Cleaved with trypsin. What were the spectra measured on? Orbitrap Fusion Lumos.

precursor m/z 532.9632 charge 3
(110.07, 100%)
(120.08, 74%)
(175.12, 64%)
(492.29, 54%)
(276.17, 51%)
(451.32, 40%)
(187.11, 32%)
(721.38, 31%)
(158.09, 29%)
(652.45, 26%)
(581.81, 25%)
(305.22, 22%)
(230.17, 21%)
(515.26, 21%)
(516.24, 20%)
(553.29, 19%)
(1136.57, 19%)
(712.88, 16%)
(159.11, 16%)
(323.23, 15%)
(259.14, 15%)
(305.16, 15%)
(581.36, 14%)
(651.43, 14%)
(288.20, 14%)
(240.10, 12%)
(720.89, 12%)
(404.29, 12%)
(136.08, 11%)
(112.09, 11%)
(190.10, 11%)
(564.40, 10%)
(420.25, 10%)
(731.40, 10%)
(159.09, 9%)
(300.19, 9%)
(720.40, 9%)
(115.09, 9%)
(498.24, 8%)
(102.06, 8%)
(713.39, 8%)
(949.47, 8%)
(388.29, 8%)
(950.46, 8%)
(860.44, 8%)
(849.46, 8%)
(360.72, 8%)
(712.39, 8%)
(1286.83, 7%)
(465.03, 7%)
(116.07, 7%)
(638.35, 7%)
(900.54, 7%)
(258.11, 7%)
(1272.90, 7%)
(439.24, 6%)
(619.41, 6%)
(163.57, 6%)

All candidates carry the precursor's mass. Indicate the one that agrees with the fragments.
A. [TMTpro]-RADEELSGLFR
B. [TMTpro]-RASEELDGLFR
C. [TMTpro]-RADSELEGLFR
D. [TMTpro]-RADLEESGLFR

B, i.e. [TMTpro]-RASEELDGLFR. The number of matched b and y ions is 6 for A, 9 for B, 6 for C and 6 for D.

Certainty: 99%
Peak labels:
imm E: 102.06
imm R-NH3: 112.09
imm F: 120.08
y1-NH3: 158.09
y1: 175.12
y2-NH3: 305.16
cleaved tag: 305.22
b5++: 439.24
y4: 492.29
b7++: 553.29
b8++: 581.81
b9++: 638.35
y6: 720.40
b4-NH3: 731.40
y7: 849.46
b5-NH3: 860.44
y10: 1136.57